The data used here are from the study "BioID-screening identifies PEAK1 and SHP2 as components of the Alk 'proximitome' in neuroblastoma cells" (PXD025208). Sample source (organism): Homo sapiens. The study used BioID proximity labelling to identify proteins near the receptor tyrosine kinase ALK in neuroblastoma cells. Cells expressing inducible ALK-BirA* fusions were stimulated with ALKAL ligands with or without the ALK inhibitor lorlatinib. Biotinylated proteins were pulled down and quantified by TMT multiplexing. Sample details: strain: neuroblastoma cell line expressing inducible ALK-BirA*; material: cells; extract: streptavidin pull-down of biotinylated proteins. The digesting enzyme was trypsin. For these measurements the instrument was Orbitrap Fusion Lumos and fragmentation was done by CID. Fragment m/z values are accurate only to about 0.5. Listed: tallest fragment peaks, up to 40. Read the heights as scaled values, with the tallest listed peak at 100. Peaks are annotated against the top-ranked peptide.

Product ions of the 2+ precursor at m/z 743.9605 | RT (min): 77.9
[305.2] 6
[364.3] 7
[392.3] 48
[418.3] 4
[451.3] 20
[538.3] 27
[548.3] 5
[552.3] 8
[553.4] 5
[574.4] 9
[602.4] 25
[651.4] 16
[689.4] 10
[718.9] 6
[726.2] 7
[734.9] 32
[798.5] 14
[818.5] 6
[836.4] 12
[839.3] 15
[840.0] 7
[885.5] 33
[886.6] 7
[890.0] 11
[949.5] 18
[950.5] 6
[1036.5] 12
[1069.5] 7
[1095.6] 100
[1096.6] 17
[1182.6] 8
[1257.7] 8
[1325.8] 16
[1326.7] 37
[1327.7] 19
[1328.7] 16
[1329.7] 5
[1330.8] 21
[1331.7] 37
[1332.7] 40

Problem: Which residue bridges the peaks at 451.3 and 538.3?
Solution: Difference 87.0, in line with serine (S) (residue mass 87.0).

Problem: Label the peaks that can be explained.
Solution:
- y1, 451.3
- y2, 538.3
- y3, 651.4
- y4, 798.5
- y5, 885.5
- y7, 1095.6
- y7++, 548.3
- b1, 392.3
- b3, 602.4
- b4, 689.4
- b5, 836.4
- b6, 949.5
- b7, 1036.5
- b5-H2O, 818.5
- a1, 364.3
- a3, 574.4
- parent-H2O++, 734.9
- y5 iso1, 886.6
- b6 iso1, 950.5
- y7 iso1, 1096.6

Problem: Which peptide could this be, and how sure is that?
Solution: [+304.2071]-SPISFLSK[+304.2071] - 99%

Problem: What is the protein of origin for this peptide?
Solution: [F-actin]-monooxygenase MICAL3 (MICAL3, Q7RTP6), residues 649 to 656.

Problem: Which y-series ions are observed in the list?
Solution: y1, y2, y3, y4, y5 and y7.

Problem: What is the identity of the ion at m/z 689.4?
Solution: The peak at m/z 689.4 is the ion b4, which here means the first 4 residues (SPIS), charge 1+.